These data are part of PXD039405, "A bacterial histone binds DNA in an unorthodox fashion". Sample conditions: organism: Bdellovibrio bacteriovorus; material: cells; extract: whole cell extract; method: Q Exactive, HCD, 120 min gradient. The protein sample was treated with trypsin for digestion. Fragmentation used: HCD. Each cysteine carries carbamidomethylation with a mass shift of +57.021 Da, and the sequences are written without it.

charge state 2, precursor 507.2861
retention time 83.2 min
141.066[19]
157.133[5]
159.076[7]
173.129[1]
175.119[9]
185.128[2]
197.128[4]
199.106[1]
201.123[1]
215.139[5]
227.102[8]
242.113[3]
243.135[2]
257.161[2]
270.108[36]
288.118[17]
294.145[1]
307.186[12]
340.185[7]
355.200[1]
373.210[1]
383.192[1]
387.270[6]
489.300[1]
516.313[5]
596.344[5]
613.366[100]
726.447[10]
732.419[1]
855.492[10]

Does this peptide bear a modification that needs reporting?
No modification to report.

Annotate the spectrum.
- 175.12: y1
- 387.27: y3
- 516.31: y4
- 613.37: y5
- 307.19: y5^2
- 726.45: y6
- 855.49: y7
- 159.08: b2
- 288.12: b3
- 257.16: y2-NH3
- 596.34: y5-NH3
- 141.07: b2-H2O
- 270.11: b3-H2O
- 383.19: b4-H2O
- 199.11: int. PE-CO
- 215.14: int. EI-CO
- 227.10: int. PE
- 243.14: int. EI
- 340.19: int. EIP

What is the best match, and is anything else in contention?
GTEIPEIVR
Probability correct: 99%

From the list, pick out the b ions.
b2 and b3.

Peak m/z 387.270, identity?
The peak at m/z 387.270 is y3: the last 3 residues (IVR), charge 1+.

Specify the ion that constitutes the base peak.
m/z 613.366: y5, the last 5 residues (PEIVR), charge 1+.